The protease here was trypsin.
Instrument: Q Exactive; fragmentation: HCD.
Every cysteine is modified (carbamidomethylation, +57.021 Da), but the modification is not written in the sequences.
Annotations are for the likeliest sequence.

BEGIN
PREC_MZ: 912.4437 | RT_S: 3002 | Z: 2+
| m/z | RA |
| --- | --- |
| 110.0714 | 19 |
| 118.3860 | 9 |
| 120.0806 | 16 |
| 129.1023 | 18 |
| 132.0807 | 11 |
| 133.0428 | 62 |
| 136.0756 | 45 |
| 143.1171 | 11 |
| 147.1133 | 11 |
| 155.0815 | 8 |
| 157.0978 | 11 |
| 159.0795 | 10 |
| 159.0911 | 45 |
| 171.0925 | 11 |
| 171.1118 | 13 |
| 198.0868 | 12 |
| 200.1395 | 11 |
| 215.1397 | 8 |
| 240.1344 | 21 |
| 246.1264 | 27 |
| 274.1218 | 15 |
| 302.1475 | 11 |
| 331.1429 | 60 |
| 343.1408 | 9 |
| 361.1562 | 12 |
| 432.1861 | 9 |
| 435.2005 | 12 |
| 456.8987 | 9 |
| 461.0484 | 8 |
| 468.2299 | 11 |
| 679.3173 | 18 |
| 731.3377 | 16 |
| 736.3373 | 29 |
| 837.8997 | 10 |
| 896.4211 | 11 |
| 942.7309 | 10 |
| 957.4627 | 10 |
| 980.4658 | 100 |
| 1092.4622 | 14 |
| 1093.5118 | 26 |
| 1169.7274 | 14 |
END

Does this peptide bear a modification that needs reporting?
None.

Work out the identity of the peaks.
y1 147.1133; y4 435.2005; y6 679.3173; y7 736.3373; y9 980.4658; b2 171.1118; b3 331.1429; b7 731.3377; y1-H2O 129.1023; y2-H2O 200.1395; y3-NH3 361.1562; a2 143.1171; PFG internal 302.1475; Imm-F 120.0806; Imm-C(cam) 133.0428

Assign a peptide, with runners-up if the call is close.
AVCLSAELPFGPFGCAK (confidence 0.99)